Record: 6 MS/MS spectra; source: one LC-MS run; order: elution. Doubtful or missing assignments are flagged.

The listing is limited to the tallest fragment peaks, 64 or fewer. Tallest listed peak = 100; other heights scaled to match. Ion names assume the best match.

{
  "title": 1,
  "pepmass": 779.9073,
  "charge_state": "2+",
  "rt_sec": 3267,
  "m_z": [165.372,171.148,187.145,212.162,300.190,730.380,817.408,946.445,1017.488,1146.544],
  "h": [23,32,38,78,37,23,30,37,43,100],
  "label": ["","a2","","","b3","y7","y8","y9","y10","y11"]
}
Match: VVTIEAESDNAAIAR, probability 0.90
Precursor error: +0.1 ppm
Precursor neutral mass: 1557.800 Da
Order taken from the database: V1-T3, D9-R15

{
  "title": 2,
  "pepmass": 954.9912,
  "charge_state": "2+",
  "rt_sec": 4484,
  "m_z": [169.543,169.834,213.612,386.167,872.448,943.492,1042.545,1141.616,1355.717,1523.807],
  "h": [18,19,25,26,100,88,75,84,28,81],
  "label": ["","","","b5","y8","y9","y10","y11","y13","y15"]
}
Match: GAADAPADVVVAPSAVDEVR, probability 0.90
Precursor error: +4.7 ppm
Precursor neutral mass: 1907.968 Da
Order taken from the database: G1-A5, P6-A7, D8-V9, P13-R20

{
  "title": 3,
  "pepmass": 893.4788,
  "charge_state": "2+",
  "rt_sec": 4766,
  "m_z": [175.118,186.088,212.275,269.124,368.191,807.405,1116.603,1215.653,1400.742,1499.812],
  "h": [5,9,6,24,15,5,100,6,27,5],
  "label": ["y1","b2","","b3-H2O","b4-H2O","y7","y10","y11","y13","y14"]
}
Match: NATVGQVPLVYTGPVDR, probability 0.90
Precursor error: +0.5 ppm
Precursor neutral mass: 1784.943 Da
Order taken from the database: N1-A2, G5-Q6, P8-V10, Y11-D16

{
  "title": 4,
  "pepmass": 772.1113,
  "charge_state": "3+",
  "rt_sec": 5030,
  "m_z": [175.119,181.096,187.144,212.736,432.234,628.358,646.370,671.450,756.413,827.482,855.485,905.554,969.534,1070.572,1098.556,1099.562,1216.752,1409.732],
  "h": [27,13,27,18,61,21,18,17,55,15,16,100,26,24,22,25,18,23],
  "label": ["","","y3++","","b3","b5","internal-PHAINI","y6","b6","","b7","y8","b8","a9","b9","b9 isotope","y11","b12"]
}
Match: RFQPVQVNEPTLPHAINILK, probability 0.90
Precursor error: +7.1 ppm
Precursor neutral mass: 2313.312 Da
Order taken from the database: R1-Q3, P4-V5, P10-L12, P13-H14, A15-N17, I18-K20

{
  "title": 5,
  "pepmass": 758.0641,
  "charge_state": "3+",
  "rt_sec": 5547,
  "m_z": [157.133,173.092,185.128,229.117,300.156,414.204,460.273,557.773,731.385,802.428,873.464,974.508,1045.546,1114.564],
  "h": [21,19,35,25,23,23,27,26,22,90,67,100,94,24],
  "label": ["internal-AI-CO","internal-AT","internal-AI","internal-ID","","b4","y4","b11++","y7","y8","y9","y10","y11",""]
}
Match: ARADKGTDAIDLATAAAAEAIEK, probability 0.90
Precursor error: -0.1 ppm
Precursor neutral mass: 2271.170 Da
Order taken from the database: A1-D4, K5-D11, A17-E19, A20-K23

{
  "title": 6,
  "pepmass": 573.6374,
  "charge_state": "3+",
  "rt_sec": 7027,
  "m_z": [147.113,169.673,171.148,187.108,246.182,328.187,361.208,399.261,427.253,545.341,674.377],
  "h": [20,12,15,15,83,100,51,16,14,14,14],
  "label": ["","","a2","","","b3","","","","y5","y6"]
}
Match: VVEAFGDDVLETVIGR, probability 0.60
Precursor neutral mass: 1717.890 Da

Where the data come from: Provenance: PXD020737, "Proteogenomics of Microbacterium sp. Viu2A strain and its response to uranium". Source species: Microbacterium sp. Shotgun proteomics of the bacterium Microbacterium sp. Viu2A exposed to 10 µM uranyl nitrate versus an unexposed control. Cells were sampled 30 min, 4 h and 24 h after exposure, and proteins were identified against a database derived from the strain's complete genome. Experimental condition: strain: Viu2A. Digestion enzyme: trypsin. Instrument for these spectra: Q Exactive HF.